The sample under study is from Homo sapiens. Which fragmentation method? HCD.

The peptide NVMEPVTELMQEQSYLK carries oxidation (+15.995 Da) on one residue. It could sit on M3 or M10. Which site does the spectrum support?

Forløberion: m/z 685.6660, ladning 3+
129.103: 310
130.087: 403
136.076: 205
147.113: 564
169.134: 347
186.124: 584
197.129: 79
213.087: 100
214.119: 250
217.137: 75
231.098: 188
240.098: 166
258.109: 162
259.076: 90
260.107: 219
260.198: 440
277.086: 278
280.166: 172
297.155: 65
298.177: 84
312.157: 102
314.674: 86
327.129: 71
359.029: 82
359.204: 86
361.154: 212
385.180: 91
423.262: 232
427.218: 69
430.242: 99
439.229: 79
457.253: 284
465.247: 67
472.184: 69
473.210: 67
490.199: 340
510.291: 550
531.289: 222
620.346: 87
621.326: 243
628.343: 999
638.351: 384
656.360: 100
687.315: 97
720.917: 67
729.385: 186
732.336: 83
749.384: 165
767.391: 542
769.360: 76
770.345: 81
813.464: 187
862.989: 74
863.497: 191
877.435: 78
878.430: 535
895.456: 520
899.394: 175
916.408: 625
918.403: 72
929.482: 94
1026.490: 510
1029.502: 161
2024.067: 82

So it is M3: NVM(+15.99)EPVTELMQEQSYLK. On the basis of b4 at 490.199, b8 at 916.408 and y8 at 1026.490, the site that fits is M3, not M10.

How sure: 0.99
Peak labels:
- 129.103: y1-H2O
- 130.087: y1-NH3
- 136.076: immonium Y
- 147.113: y1
- 169.134: internal PV-CO
- 186.124: a2
- 197.129: internal PV
- 213.087: internal TE-H2O
- 214.119: b2
- 231.098: internal TE
- 240.098: internal QE-H2O
- 258.109: internal QE
- 259.076: internal M(+15.99)E-H2O
- 260.107: internal MQ
- 260.198: y2
- 277.086: internal M(+15.99)E
- 280.166: internal PVT-H2O
- 297.155: b3-CH4SO
- 298.177: internal PVT
- 361.154: b3
- 423.262: y3
- 427.218: internal EPVT
- 439.229: y7-H2O²⁺
- 472.184: b4-H2O
- 473.210: internal VM(+15.99)EP
- 490.199: b4
- 510.291: y4
- 620.346: y5-H2O
- 621.326: y5-NH3
- 638.351: y5
- 749.384: y6-H2O
- 767.391: y6
- 769.360: b7-H2O
- 770.345: b7-NH3
- 877.435: y7-H2O
- 878.430: y7-NH3
- 895.456: y7
- 899.394: b8-NH3
- 916.408: b8
- 1026.490: y8
- 1029.502: b9